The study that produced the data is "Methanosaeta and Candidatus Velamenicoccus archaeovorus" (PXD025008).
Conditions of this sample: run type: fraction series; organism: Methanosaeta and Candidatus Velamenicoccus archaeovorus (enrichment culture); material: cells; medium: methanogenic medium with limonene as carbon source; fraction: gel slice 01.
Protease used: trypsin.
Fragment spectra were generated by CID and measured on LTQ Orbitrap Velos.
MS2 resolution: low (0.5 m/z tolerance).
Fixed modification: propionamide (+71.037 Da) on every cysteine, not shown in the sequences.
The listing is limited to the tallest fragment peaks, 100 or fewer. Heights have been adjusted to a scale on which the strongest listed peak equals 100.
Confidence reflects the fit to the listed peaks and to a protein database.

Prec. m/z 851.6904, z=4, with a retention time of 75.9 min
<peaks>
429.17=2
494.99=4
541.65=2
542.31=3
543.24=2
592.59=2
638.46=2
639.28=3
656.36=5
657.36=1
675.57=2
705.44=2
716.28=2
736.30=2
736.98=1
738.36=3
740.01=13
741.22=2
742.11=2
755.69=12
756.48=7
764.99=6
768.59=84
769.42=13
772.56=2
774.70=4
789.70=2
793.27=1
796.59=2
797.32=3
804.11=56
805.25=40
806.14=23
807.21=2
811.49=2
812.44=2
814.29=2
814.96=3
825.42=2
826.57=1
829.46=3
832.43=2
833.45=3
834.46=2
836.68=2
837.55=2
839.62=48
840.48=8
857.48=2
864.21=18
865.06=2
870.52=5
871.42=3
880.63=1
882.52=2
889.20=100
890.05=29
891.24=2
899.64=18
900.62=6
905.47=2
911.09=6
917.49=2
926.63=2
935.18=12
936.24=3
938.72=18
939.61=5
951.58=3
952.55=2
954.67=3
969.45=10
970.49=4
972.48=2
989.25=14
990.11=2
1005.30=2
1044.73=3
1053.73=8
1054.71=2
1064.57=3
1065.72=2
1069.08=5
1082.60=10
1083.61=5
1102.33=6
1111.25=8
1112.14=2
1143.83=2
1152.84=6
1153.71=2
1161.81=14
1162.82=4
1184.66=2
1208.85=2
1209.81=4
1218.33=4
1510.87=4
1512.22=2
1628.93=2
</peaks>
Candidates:
1) VTLDNIVDVITDETVVAAGEM(+15.99)ITAEKAEALEK 99%
Elemental formula: C146H247N35O55S
Monoisotopic mass: 3402.7327 Da
Share of listed intensity explained: 61%
Backbone bonds with an ion: 15 of 31
Observed mass: 3402.732 Da
Peak annotations: [(429.17, "b4"), (639.28, "b6-NH3"), (656.36, "b6"), (657.36, "b6+i"), (738.36, "b7-NH3"), (740.01, "y13²⁺"), (768.59, "y14²⁺"), (804.11, "y15²⁺"), (839.62, "y16²⁺"), (864.21, "b16²⁺"), (870.52, "b8"), (871.42, "b8+i"), (889.20, "y17²⁺"), (899.64, "b17²⁺"), (917.49, "y8"), (935.18, "b18²⁺"), (938.72, "y18²⁺"), (951.58, "b9-H2O"), (969.45, "b9"), (989.25, "y19²⁺"), (1053.73, "y20²⁺"), (1064.57, "b10-H2O"), (1065.72, "b10-H2O+i"), (1082.60, "b10"), (1083.61, "b10+i"), (1111.25, "y21²⁺"), (1161.81, "y22²⁺"), (1218.33, "y23²⁺")]